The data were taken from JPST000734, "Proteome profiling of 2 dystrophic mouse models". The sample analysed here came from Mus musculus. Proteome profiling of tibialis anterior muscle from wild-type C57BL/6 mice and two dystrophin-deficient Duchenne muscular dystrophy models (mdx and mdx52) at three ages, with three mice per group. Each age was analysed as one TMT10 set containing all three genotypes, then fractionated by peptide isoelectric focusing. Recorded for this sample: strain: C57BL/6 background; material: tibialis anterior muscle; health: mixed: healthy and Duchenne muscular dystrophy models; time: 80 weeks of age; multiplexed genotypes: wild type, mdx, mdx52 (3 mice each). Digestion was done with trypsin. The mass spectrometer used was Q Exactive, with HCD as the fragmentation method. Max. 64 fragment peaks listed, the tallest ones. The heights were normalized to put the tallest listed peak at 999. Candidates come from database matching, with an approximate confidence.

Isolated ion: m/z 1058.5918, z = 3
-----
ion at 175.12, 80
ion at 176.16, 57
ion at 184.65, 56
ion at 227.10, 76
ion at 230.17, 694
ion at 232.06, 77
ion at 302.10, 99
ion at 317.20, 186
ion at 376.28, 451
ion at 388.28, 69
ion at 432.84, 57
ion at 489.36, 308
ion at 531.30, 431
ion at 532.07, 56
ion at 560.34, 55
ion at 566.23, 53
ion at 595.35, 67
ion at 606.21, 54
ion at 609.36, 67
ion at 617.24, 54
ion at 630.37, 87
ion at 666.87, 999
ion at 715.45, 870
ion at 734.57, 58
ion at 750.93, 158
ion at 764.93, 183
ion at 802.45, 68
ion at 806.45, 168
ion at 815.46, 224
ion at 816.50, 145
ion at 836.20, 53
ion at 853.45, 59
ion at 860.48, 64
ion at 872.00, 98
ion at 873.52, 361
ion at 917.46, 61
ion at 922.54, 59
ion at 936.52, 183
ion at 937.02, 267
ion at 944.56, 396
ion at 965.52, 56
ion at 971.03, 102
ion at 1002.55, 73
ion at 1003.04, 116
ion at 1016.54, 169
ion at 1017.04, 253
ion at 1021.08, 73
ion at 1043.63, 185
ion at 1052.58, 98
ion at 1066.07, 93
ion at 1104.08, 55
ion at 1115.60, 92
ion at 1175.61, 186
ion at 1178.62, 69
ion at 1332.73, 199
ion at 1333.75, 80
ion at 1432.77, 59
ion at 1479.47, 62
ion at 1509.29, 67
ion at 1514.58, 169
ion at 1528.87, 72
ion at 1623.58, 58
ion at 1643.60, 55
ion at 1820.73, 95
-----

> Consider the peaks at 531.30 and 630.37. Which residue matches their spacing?
Between the peaks lies a gap of 99.07, matching valine (V), for which the residue mass is 99.07.

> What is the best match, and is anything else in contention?
(+229.16)-SVDVTEK(+229.16)DPVTLEC(+57.02)VVAGTPELK(+229.16) (confidence 99%)

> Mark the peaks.
mz,ion
376.28,y1
489.36,y2
715.45,y4
816.50,y5
873.52,y6
944.56,y7
1043.63,y8
317.20,b1
531.30,b3
630.37,b4
609.36,b7++
1332.73,b8
666.87,b8++
1528.87,b10
764.93,b10++
815.46,b11++
872.00,b12++
936.52,b13++
1016.54,b14++
1066.07,b15++
1115.60,b16++
806.45,b11-H2O++
388.28,a2
1052.58,precursor-H2O+++
227.10,internal PE
230.17,intact tag
937.02,b13++ isotope
1017.04,b14++ isotope
1333.75,b8 isotope

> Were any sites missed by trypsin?
1, after K7.

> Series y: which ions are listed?
y1, y2, y4, y5, y6, y7 and y8.